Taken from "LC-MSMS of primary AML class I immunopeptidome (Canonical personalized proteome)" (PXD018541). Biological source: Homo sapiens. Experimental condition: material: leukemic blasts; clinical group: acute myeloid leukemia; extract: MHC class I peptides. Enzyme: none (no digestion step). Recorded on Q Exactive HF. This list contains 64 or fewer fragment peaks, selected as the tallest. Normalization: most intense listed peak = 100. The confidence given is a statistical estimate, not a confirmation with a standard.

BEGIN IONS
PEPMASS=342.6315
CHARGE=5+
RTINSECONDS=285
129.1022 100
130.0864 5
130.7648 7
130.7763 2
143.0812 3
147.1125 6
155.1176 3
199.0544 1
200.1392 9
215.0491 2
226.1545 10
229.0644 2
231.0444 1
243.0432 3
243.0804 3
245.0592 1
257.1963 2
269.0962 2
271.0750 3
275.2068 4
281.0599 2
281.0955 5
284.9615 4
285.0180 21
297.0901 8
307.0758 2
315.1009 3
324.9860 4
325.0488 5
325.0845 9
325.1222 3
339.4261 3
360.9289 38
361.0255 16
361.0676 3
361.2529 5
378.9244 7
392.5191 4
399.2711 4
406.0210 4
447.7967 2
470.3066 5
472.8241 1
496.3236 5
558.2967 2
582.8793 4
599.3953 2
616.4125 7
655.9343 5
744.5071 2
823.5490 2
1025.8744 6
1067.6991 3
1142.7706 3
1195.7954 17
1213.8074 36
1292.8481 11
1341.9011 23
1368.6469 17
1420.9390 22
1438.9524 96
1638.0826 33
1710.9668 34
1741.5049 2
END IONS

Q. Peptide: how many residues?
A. It has 17 residues.

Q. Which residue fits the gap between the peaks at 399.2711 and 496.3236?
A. gap=97.0525; residue=proline (P); residue mass=97.0528

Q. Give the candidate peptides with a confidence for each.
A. KAAKPKAAKAKKAAAKK (confidence 95%)

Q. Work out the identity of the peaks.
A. 147.1125 is y1; 275.2068 is y2; 616.4125 is y6; 744.5071 is y7; 1213.8074 is y12; 655.9343 is y13 2+; 1438.9524 is y14; 200.1392 is b2; 399.2711 is b4; 496.3236 is b5; 447.7967 is b9 2+; 1292.8481 is b13; 129.1022 is y1-H2O; 130.0864 is y1-NH3; 257.1963 is y2-H2O

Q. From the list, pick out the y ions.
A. y1, y2, y6, y7, y12, y13 and y14.